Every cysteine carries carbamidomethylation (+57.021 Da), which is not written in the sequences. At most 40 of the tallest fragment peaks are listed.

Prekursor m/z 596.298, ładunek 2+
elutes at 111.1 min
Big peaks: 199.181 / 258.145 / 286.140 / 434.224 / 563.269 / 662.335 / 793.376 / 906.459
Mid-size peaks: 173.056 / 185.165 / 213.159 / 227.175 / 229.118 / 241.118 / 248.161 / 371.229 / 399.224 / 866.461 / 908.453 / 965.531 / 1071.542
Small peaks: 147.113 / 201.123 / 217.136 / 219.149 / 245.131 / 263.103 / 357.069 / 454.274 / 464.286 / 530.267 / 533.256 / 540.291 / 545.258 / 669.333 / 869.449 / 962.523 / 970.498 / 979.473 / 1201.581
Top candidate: N[+0.9840]GLLMVEGETK
Assignment confidence: 0.98
Calculated mass: 1190.5853 Da
Backbone bonds with an ion: 8 of 10
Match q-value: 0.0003
Protein: Polyribonucleotide nucleotidyltransferase (pnp, Q6MMS2)
Protein's organism: Bdellovibrio bacteriovorus
Fragment assignments: 147.113 y1, 173.056 b2, 199.181 int(LL-CO), 201.123 int(VE-CO), 217.136 int(LM-CO), 227.175 int(LL), 229.118 int(VE), 245.131 int(LM), 248.161 y2, 258.145 a3, 286.140 b3, 371.229 a4, 399.224 b4, 434.224 y4, 530.267 b5, 545.258 y5-H2O, 563.269 y5, 662.335 y6, 793.376 y7, 906.459 y8

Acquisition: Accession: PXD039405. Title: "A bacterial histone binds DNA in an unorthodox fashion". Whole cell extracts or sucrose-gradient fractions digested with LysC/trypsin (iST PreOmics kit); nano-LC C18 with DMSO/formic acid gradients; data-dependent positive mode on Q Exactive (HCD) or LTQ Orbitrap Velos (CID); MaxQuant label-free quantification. The protein sample was treated with trypsin for digestion. MS2 fragmentation method: HCD.